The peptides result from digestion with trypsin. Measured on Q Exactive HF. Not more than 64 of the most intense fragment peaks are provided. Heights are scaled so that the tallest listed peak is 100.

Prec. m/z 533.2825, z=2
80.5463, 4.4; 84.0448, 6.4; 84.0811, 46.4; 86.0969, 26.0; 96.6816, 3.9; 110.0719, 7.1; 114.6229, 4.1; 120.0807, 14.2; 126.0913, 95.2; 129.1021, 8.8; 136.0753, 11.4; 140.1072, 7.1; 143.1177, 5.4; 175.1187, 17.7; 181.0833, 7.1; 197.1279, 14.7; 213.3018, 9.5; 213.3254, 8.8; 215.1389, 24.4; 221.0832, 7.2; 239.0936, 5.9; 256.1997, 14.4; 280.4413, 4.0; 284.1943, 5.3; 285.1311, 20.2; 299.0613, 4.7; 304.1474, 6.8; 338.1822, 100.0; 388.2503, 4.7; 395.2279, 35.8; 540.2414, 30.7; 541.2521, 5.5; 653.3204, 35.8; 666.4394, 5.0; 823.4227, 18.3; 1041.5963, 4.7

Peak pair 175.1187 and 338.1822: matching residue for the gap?
With a residue mass of 163.0633, tyrosine (Y) matches the gap of 163.0635.

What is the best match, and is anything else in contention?
EIK(ac)LSDYR (99%)

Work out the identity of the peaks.
84.0448: imm(E-H2O)
86.0969: imm(L/I)
126.0913: imm(K(ac)-NH3)
136.0753: imm(Y)
143.1177: imm(K(ac))
175.1187: y1
215.1389: a2
256.1997: internal-IK(ac)-CO
284.1943: internal-IK(ac)
338.1822: y2
395.2279: b3-H2O
540.2414: y4
653.3204: y5
823.4227: y6

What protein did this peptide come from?
Peroxiredoxin-2 (Prdx2, Q61171), residues 27 to 34.

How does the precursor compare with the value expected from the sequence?
Compared with the calculated m/z (533.2824), the error amounts to +0.2 ppm.

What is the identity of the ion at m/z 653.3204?
The peak at m/z 653.3204 comes from y5, that is, the last 5 residues (LSDYR), charge 1+.

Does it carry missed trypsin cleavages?
None were missed.